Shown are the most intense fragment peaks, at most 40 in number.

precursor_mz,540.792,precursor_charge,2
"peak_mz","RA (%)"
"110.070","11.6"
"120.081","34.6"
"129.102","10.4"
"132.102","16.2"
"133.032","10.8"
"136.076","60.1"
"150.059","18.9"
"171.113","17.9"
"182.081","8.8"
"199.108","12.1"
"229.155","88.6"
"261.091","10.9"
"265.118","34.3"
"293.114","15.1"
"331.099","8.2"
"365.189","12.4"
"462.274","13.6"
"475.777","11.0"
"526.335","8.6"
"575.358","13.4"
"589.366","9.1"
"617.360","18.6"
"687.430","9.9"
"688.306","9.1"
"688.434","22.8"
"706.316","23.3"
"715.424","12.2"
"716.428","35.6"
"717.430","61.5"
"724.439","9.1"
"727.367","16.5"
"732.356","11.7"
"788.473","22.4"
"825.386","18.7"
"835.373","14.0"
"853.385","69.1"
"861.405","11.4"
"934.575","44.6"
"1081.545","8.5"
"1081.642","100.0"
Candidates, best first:
#1 YENVIKAML - 0.99
Monoisotopic mass: 1079.5685 Da
Cleavages seen: 4 of 8
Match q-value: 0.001
Protein: Tyrosine--tRNA ligase, cytoplasmic (YARS1, P54577)
Marked peaks: 136.076: Y immonium | 265.118: a2 | 788.473: y7 | 132.102: y1 | 293.114: b2 | 462.274: y4 | 575.358: y5

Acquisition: The sample analysed here came from Homo sapiens. Recorded for this sample: material: primary tumor tissue (large intestine); clinical group: colorectal adenocarcinoma; extract: HLA class I peptides (W6/32 immunoprecipitation). The spectra come from peptides that were not subjected to protease digestion. MS/MS acquired on Orbitrap Ascend.